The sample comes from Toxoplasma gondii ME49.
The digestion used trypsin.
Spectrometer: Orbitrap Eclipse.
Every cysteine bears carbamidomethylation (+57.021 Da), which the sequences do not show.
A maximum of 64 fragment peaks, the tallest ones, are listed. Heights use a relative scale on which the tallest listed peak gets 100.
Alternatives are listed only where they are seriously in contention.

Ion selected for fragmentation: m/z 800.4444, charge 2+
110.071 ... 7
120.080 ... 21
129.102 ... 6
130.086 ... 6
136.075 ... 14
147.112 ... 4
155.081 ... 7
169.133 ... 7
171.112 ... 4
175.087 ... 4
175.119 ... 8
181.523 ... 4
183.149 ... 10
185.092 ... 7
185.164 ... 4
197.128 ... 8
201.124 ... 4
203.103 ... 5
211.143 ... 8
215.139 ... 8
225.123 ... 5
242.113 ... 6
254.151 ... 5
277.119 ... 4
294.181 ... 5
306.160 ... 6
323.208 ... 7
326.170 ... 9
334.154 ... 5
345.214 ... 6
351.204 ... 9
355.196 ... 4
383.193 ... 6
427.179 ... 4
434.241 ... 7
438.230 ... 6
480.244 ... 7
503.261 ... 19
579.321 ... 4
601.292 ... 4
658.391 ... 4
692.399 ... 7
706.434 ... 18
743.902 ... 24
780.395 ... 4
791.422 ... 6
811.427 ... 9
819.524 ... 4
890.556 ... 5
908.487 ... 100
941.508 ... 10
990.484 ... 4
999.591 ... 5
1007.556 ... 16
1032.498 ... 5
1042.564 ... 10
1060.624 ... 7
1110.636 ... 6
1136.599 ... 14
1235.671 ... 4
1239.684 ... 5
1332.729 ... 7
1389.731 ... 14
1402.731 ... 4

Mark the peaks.
120.080 imm. F; 129.102 y1-H2O; 130.086 y1-NH3; 136.075 imm. Y; 147.112 y1; 155.081 PG internal; 169.133 PV-CO internal; 183.149 a2; 197.128 PV internal; 211.143 b2; 254.151 GPV internal; 294.181 y2; 326.170 PVE internal; 351.204 PGPV internal; 383.193 GPVE internal; 438.230 y4; 480.244 PGPVE internal; 601.292 y5; 692.399 b7; 743.902 y14²⁺; 811.427 y7; 908.487 y8; 999.591 b10; 1007.556 y9; 1136.599 y10; 1235.671 y11; 1332.729 y12; 1389.731 y13

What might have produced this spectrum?
LPGPVEVPPLYGSFK
Estimated confidence: 99%
Runners-up: -

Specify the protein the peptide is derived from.
Transmembrane protein (TGME49_216720, A0A125YMF1), residues 64 to 78.

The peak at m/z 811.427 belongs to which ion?
Peak at m/z 811.427, assigned y7: the last 7 residues (PLYGSFK), charge 1+.

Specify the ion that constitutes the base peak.
The annotation at m/z 908.487 is y8, which stands for the last 8 residues (PPLYGSFK), charge 1+.

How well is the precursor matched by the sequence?
Referenced to the computed m/z of 800.4427, the error is +2.1 ppm.